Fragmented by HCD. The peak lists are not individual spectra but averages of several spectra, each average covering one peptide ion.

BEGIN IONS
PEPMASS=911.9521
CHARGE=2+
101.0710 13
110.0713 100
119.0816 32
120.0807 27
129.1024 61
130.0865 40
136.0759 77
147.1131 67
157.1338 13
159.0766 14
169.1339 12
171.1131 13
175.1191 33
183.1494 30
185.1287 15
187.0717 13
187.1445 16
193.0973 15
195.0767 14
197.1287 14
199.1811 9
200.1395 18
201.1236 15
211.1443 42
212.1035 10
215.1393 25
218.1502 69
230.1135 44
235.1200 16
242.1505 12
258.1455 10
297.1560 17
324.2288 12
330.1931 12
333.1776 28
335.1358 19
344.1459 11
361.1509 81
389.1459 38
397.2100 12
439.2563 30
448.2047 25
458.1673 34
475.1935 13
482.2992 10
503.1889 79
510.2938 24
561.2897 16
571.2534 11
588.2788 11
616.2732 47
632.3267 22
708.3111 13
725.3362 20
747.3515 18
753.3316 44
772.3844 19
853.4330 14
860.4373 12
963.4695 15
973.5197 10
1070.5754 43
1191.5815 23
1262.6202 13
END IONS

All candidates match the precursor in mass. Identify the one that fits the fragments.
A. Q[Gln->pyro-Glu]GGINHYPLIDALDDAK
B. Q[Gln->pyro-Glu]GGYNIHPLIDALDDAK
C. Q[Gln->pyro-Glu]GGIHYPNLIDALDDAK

B: Q[Gln->pyro-Glu]GGYNIHPLIDALDDAK.

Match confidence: high
Marked peaks:
110.0713  Imm-H
361.1509  a4
503.1889  b5
136.0759  Imm-Y
218.1502  y2
147.1131  y1
129.1024  y1-H2O
616.2732  b6
753.3316  b7
1070.5754  y10
211.1443  int(PL)
130.0865  y1-NH3
389.1459  b4
183.1494  int(PL-CO)
439.2563  int(PLID)
333.1776  y3
448.2047  y4
510.2938  int(PLIDA)
1191.5815  b11
632.3267  y6
725.3362  a7
335.1358  int(GYN)
200.1395  y2-H2O
747.3515  y7
235.1200  int(HP)
561.2897  y5
201.1236  y2-NH3
963.4695  b9
185.1287  int(AL)
159.0766  int(DA-CO)
157.1338  int(AL-CO)
1262.6202  b12
187.0717  int(DA)
475.1935  a5
324.2288  int(PLI)
860.4373  y8
588.2788  a6
344.1459  int(LDD)
973.5197  y9